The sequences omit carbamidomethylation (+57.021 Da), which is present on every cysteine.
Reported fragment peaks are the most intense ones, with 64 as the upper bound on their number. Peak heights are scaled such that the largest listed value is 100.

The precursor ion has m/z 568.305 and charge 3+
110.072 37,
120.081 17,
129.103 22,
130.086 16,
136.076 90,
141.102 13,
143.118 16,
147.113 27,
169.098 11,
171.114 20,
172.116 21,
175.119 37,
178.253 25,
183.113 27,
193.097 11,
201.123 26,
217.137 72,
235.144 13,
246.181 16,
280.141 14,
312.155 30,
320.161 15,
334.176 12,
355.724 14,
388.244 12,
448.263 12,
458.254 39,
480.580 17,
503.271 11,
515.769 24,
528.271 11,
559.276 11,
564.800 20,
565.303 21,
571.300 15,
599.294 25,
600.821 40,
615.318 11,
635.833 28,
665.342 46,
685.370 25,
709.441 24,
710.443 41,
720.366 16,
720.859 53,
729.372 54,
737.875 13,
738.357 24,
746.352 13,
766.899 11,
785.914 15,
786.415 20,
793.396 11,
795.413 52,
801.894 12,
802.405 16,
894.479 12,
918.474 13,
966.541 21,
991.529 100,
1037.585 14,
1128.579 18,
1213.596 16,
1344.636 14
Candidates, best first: {"IGYVAAHPDFLAAMVK": "secure"}
Mods: none
Chemical formula: C80H123N19O20S
Explained intensity: 45%
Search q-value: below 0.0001
Fragment assignments: [(110.072, "Imm-H"), (120.081, "Imm-F"), (129.103, "y1-H2O"), (130.086, "y1-NH3"), (136.076, "Imm-Y"), (143.118, "a2"), (147.113, "y1"), (171.114, "b2"), (246.181, "y2"), (280.141, "internal AAH"), (320.161, "internal GYV"), (334.176, "b3"), (448.263, "y4"), (564.800, "y10(2+)"), (565.303, "y10(2+) iso1"), (615.318, "internal PDFLAA"), (635.833, "y12(2+)"), (685.370, "y13(2+)"), (720.366, "b14-H2O(2+)"), (729.372, "b14(2+)"), (766.899, "y14(2+)"), (786.415, "y15-H2O(2+)"), (795.413, "y15(2+)"), (894.479, "y8"), (991.529, "y9"), (1128.579, "y10")]

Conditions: The sample was taken from Moorella thermoacetica ATCC 39073. Sample conditions: strain: ATCC 39073. The protein sample was treated with trypsin for digestion. Spectra from Orbitrap Fusion Lumos, fragmentation method HCD.